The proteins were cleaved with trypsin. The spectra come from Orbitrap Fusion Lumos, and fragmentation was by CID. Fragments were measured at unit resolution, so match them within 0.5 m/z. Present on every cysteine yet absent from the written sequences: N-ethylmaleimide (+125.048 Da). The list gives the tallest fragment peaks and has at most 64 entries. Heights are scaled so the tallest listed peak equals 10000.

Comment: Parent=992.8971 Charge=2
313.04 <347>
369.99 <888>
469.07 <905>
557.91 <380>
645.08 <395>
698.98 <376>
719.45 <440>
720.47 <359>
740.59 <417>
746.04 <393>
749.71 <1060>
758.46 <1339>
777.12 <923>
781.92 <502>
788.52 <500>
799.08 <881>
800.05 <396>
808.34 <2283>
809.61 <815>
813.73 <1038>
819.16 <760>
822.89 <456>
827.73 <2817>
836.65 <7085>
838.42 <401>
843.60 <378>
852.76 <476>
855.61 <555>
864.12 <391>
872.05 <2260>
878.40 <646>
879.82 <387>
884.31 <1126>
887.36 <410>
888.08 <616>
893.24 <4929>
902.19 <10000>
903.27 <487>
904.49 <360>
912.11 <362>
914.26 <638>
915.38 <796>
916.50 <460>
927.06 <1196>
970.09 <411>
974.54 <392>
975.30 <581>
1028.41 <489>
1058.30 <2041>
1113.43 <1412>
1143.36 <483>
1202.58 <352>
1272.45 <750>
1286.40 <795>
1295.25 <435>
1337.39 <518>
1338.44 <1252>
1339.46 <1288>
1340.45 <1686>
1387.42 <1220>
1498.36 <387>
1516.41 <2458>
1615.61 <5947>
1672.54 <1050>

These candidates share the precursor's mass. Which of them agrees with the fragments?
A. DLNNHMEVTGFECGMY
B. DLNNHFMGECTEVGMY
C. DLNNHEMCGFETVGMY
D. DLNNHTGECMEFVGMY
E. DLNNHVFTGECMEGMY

(B)

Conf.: 0.99
Ion assignments:
313.04,y2
369.99,y3
469.07,y4
749.71,b12-H2O²⁺
808.34,b13²⁺
827.73,b14-H2O²⁺
836.65,b14²⁺
872.05,b7
893.24,b15-H2O²⁺
902.19,b15²⁺
1058.30,b9
1113.43,y9
1286.40,b10
1387.42,b11
1498.36,b12-H2O
1516.41,b12
1615.61,b13
1672.54,b14